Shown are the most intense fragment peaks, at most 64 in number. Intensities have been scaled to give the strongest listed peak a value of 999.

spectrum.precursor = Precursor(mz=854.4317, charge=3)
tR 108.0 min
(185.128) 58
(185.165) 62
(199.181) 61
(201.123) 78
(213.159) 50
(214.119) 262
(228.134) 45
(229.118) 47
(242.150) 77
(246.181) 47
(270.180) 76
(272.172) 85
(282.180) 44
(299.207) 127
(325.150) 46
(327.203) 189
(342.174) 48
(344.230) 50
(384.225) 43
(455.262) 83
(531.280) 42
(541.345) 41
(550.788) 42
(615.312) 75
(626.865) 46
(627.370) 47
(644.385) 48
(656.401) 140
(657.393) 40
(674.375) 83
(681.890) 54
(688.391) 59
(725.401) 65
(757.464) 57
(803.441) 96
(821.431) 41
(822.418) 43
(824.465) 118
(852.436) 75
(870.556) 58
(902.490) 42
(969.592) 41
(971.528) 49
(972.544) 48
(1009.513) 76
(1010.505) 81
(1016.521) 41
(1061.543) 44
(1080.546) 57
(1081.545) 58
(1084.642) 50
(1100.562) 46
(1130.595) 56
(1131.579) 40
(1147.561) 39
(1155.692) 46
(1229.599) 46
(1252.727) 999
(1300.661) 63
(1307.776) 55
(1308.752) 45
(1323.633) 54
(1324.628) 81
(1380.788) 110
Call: TGRPALEVFEEAMNNVM(ox)PALEVK
Probability correct: 98%
PTMs: oxidation on M17
Calculated mass: 2560.2665 Da
Error: +2.6 ppm
Cleavages seen: 11 of 22
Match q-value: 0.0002
Neutral mass: 2560.273 Da
Assigned peaks:
ion	m/z
y2	246.181
y6	656.401
y7	803.441
y8	902.490
y10	1130.595
b7	725.401
b8	824.465
b9	971.528
b10	1100.562
b10^2	550.788
b11	1229.599
b11^2	615.312
b12	1300.661
y5-H2O	541.345

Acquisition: Protein cleavage by trypsin.